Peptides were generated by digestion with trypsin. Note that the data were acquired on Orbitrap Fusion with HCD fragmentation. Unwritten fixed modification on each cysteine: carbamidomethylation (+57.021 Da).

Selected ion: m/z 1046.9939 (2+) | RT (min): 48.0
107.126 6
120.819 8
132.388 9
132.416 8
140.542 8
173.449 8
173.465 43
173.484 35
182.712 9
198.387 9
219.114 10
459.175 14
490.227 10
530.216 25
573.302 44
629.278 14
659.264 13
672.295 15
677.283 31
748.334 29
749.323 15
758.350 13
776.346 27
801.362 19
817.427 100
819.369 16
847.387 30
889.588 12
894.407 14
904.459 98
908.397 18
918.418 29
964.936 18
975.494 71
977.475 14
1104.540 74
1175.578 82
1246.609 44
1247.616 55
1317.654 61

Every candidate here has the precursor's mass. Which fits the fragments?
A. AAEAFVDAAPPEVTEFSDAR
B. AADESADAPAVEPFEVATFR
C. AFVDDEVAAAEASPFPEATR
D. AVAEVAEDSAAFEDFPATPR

Result: C, AFVDDEVAAAEASPFPEATR. Matched ions (b and y): 1 for A, 0 for B, 13 for C and 0 for D.

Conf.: 99%
Labelled peaks: 573.302 [y5]; 817.427 [y7]; 904.459 [y8]; 975.494 [y9]; 1104.540 [y10]; 1175.578 [y11]; 1246.609 [y12]; 1317.654 [y13]; 219.114 [b2]; 677.283 [b6]; 776.346 [b7]; 847.387 [b8]; 918.418 [b9]; 659.264 [b6-H2O]; 459.175 [internal VDDE]; 1247.616 [y12 iso1]